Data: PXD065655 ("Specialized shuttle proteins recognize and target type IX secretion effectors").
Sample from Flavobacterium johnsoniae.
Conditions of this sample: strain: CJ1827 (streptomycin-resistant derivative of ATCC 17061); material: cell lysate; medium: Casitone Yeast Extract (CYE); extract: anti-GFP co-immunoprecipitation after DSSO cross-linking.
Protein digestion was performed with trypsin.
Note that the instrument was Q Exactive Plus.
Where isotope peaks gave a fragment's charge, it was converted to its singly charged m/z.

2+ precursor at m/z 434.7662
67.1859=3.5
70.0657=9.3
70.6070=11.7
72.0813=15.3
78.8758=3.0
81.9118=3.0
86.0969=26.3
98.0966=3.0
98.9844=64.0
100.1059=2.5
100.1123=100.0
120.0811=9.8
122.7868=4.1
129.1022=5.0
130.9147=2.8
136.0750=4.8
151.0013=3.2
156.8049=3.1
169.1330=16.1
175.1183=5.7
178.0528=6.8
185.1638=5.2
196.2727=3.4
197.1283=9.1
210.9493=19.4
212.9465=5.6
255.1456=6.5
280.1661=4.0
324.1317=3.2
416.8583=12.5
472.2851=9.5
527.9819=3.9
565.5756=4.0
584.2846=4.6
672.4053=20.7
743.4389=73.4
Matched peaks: 175.1183 (y1) | 280.1661 (y5²⁺) | 672.4053 (y6) | 197.1283 (b2) | 169.1330 (a2) | 70.0657 (immonium P) | 72.0813 (immonium V) | 86.0969 (immonium L/I)
Sequences that fit:
1. PVIALAER: 30%
Observed mass: 867.518 Da